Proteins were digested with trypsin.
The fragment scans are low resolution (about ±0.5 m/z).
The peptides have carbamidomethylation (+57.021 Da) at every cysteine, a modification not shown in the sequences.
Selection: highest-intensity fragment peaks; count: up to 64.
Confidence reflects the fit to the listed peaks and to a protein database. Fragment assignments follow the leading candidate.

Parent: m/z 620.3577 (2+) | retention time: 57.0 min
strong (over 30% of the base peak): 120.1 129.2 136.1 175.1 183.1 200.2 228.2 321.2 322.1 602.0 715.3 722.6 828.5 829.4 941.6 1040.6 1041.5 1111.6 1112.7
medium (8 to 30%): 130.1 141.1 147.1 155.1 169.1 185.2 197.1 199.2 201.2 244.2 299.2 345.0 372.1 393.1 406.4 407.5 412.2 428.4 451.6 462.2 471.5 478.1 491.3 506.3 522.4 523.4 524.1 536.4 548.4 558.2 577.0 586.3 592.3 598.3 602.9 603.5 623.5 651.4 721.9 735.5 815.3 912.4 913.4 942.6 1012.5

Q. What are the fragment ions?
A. 175.1 y1 +R; 586.3 y4 +YFT; 715.3 y5 +E; 828.5 y6 +L; 941.6 y7 +I; 471.5 y7^2; 1040.6 y8 +V; 1111.6 y9 +A; 200.2 b2 +KA; 299.2 b3 +V; 412.2 b4 +I; 183.1 b2-NH3; 120.1 F immonium; 136.1 Y immonium; 829.4 y6+i; 942.6 y7+i; 1041.5 y8+i; 1112.7 y9+i

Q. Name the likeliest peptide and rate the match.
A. KAVILEYFTR - firm

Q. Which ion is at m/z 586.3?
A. The signal at m/z 586.3 corresponds to y4, namely the last 4 residues (YFTR), charge 1+.

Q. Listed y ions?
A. y1, y4, y5, y6, y7, y8 and y9.